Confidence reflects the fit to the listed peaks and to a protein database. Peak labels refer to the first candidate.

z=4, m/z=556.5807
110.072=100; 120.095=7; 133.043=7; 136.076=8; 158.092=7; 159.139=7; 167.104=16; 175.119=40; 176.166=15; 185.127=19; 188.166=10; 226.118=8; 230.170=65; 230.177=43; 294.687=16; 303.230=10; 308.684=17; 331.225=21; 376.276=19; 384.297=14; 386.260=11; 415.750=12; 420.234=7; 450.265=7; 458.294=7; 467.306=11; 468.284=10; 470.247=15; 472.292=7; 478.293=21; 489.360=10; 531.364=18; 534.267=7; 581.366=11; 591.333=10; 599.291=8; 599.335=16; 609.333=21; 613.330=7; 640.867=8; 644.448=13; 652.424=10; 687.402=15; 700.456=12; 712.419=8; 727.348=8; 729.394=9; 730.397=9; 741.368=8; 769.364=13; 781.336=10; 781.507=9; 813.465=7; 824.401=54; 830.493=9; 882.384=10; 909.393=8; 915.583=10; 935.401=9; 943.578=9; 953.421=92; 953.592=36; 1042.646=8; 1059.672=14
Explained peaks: Imm-H (110.072), cleaved tag (230.170), y7 (824.401), y1 (175.119), b3++ (308.684), b3-NH3 (599.335), y4 (470.247), b5++ (415.750), b8++ (700.456), b8+++ (467.306), a6 (915.583), y8++ (591.333), b6 (943.578), b5 (830.493), y5 (599.291), b4-NH3 (712.419), y6 (727.348), y9++ (640.867), b7 (1042.646), b5-NH3 (813.465), b6++ (472.292), y1-NH3 (158.092)
Peptide call: (+229.16)-RTEITIVK(+229.16)PQESAHR (confident, 99%)
PTMs: a TMT 6/10/11-plex tag on the N-terminus and a TMT 6/10/11-plex tag on K8
Molecular formula: C91[13C]8H169N27[15N]2O28
Monoisotopic mass: 2222.2901 Da
Error: +1.6 ppm
Explained intensity: 42%
Backbone bonds with an ion: 9 of 14
Source protein: Septin-9 (SEPTIN9, Q9UHD8)
Measured neutral mass: 2222.294 Da
Residues the ladder does not order: R1-E3, I4-T5, S12-H14

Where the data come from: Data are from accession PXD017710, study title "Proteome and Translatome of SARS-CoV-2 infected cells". This sample is of Homo sapiens origin. The sample: run type: fraction series; material: cells; fraction: 7. Proteins were digested with trypsin. Acquisition details: instrument Q Exactive HF, fragmentation HCD.